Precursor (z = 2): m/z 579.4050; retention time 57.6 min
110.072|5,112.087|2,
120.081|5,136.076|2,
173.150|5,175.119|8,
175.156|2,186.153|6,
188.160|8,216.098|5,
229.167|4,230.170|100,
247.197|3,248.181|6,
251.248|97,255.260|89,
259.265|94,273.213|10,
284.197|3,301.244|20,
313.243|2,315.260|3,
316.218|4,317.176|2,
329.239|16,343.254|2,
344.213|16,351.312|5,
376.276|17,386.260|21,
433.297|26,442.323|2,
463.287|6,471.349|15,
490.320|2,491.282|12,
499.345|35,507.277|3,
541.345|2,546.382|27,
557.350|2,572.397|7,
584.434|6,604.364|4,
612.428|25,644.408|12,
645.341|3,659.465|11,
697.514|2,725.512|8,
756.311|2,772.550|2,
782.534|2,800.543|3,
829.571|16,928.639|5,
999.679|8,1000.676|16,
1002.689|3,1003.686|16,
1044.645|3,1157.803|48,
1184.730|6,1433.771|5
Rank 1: (+229.16)-VGLIIGK(+229.16) 98%
Monoisotopic mass: 1156.7949 Da | Error: +0.5 ppm | Explained intensity: 44% | Bonds covered: 6 of 6 | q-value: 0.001 | Order not fixed by the main ion series: none
Matched peaks:
110.072|5 [unassigned],112.087|2 [unassigned],
120.081|5 [unassigned],136.076|2 [unassigned],
173.150|5 [unassigned],175.119|8 [unassigned],
175.156|2 [unassigned],186.153|6 [unassigned],
188.160|8 [unassigned],216.098|5 [unassigned],
229.167|4 [unassigned],230.170|100 [whole tag],
247.197|3 [unassigned],248.181|6 [unassigned],
251.248|97 [unassigned],255.260|89 [unassigned],
259.265|94 [unassigned],273.213|10 [unassigned],
284.197|3 [internal GLI],301.244|20 [a1],
313.243|2 [unassigned],315.260|3 [unassigned],
316.218|4 [unassigned],317.176|2 [unassigned],
329.239|16 [b1],343.254|2 [unassigned],
344.213|16 [unassigned],351.312|5 [unassigned],
376.276|17 [y1],386.260|21 [b2],
433.297|26 [y2],442.323|2 [unassigned],
463.287|6 [unassigned],471.349|15 [a3],
490.320|2 [unassigned],491.282|12 [unassigned],
499.345|35 [b3],507.277|3 [unassigned],
541.345|2 [unassigned],546.382|27 [y3],
557.350|2 [unassigned],572.397|7 [unassigned],
584.434|6 [a4],604.364|4 [unassigned],
612.428|25 [b4],644.408|12 [unassigned],
645.341|3 [unassigned],659.465|11 [y4],
697.514|2 [a5],725.512|8 [b5],
756.311|2 [unassigned],772.550|2 [y5],
782.534|2 [b6],800.543|3 [unassigned],
829.571|16 [y6],928.639|5 [unassigned],
999.679|8 [unassigned],1000.676|16 [unassigned],
1002.689|3 [unassigned],1003.686|16 [unassigned],
1044.645|3 [unassigned],1157.803|48 [p],
1184.730|6 [unassigned],1433.771|5 [unassigned]

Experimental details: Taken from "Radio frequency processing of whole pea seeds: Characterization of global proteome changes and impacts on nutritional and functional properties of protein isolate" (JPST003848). The origin of the sample is Lathyrus oleraceus subsp. oleraceus. Sample conditions: material: seed protein isolate. Digest: trypsin. The mass spectrometer used for acquisition was Q Exactive.